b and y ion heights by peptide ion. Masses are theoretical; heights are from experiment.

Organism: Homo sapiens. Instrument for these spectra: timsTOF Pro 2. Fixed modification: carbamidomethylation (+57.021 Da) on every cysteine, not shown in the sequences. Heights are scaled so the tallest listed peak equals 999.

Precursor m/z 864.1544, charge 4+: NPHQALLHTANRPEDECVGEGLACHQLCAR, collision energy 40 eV
349.1619 471 b(3)+
564.7737 999 y(9)++
647.3293 364 y(5)+
784.3882 377 y(6)+
944.4189 258 y(7)+
1163.5352 245 b(21)++
1185.5615 264 y(10)+
1489.1949 415 y(26)++

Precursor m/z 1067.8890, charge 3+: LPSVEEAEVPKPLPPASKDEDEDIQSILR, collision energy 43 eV
655.3297 735 b(6)+
726.3668 677 b(7)+
730.8650 867 y(12)++
858.4260 611 y(15)++
906.9523 999 y(16)++
954.4778 462 b(9)+
993.0331 297 b(19)++
1057.5544 974 b(20)++
1124.5946 627 y(20)++
1179.5892 396 b(22)++
1238.6501 503 y(22)++
1403.2113 421 y(25)++

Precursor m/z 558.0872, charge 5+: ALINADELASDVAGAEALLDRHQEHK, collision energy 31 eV
588.3176 759 y(9)++
623.8362 567 y(10)++
678.3318 591 y(5)+
727.3621 751 b(7)+
752.3868 999 y(13)++
787.9053 559 y(14)++
834.4329 224 y(6)+
837.4395 735 y(15)++
840.4462 616 b(8)+
911.4833 496 b(9)+

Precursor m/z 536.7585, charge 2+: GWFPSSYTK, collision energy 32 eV
244.1080 999 b(2)+
248.1605 382 y(2)+
411.2238 343 y(3)+
498.2558 484 y(4)+
585.2878 296 y(5)+
682.3406 613 y(6)+
829.4091 450 y(7)+

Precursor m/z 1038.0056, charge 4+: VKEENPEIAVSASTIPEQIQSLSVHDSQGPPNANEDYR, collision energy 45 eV
338.1823 625 y(2)+
486.2558 69 b(4)+
505.7613 884 b(9)++
555.2955 808 b(10)++
582.2518 259 y(4)+
598.8115 999 b(11)++
600.2988 686 b(5)+
634.3301 816 b(12)++
677.8461 762 b(13)++
696.2947 579 y(5)+
697.3515 739 b(6)+
728.3699 846 b(14)++
784.9119 862 b(15)++
800.3428 450 y(14)++
826.3941 465 b(7)+
939.4782 480 b(8)+
978.4276 679 y(8)+
1010.5153 450 b(9)+
1018.5309 625 b(19)++
1057.4803 420 y(19)++
1075.4803 480 y(9)+
1082.5602 412 b(20)++
1109.5837 412 b(10)+
1114.0223 435 y(20)++
1178.0516 640 y(21)++
1242.5729 473 y(22)++
1291.0994 946 y(23)++
1347.6414 618 y(24)++
1354.6849 579 b(13)+
1441.6812 549 y(26)++
1455.7325 496 b(14)+
1462.6194 595 y(13)+
1520.7158 267 y(28)++
1568.8167 160 b(15)+
1599.6782 435 y(14)+

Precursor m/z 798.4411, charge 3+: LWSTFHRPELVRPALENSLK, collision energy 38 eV
461.2718 999 y(4)+
620.3746 712 y(11)++
928.4788 90 b(7)+
1024.0472 631 b(17)++
1047.5764 237 y(18)++
1124.1053 393 b(19)++
1154.5741 475 b(9)+

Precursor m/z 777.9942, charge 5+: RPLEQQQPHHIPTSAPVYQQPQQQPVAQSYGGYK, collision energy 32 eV
401.6901 652 y(7)++
424.2191 432 y(4)+
437.2087 731 y(8)++
496.2878 384 b(4)+
535.2693 615 y(10)++
557.7913 299 b(9)++
587.2824 378 y(5)+
599.2986 487 y(11)++
626.3207 755 b(10)++
663.3279 554 y(12)++
674.3144 548 y(6)+
682.8627 451 b(11)++
752.4050 999 b(6)+
775.8835 707 y(14)++
802.3730 634 y(7)+
825.4290 615 b(14)++
839.9128 621 y(15)++
860.9475 566 b(15)++
873.4101 347 y(8)+
880.4636 335 b(7)+
903.9421 688 y(16)++
959.0081 786 b(17)++
972.4785 426 y(9)+
985.4738 463 y(17)++
1035.0079 390 y(18)++
1040.5398 737 b(18)++
1069.5312 548 y(10)+
1083.5344 360 y(19)++
1104.5691 500 b(19)++
1114.5752 384 b(9)+
1168.5984 414 b(20)++
1197.5898 55 y(11)+
1325.6484 505 y(12)+
1364.7181 61 b(11)+